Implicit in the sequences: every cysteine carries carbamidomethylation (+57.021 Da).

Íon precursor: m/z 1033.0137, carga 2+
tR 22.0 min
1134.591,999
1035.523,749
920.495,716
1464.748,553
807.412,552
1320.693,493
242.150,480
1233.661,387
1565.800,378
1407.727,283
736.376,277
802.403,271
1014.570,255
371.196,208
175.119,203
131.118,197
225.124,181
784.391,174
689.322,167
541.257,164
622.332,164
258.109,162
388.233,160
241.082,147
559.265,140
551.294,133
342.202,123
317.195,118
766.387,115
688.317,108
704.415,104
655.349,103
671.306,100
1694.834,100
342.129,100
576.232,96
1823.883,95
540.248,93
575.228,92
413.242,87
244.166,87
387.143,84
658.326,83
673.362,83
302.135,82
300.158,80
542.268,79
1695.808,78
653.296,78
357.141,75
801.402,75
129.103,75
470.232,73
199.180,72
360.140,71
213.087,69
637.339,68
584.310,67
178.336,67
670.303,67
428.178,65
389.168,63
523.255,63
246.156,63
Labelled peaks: y1 = 175.119, y2 = 246.156, y3 = 317.195, y4 = 388.233, y5 = 551.294, y6 = 622.332, y7 = 736.376, y8 = 807.412, y9 = 920.495, y10 = 1035.523, y11 = 1134.591, y12 = 1233.661, y13 = 1320.693, y14 = 1407.727, y15 = 1464.748, y16 = 1565.800, y17 = 1694.834, y18 = 1823.883, b2 = 242.150, b3 = 371.196, b2-NH3 = 225.124, int. QE = 258.109, int. DIA = 300.158, int. EET-H2O = 342.129, int. EET = 360.140
ID: LQEETGSSVVDIANAYAAAR
Est. probability: 99%
Modifications: none; Chemical formula: C87H141N25O33; Calculated mass: 2064.0124 Da; Precursor error: +0.2 ppm; Matched intensity: 65%; Protein match: Uncharacterized protein (VC_1492, Q9KRZ1); Location: 1348-1367; Protein's organism: Vibrio cholerae; Measured neutral mass: 2064.013 Da; Residues the ladder does not order: L1-Q2

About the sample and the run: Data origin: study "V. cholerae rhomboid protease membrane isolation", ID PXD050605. The sample under study is from Vibrio cholerae O1 biovar El Tor str. N16961. Sample conditions: strain: N16961; material: membrane fraction; fraction: gel band 10. The peptides come from proteins digested with trypsin. These spectra were measured on Orbitrap Fusion Lumos.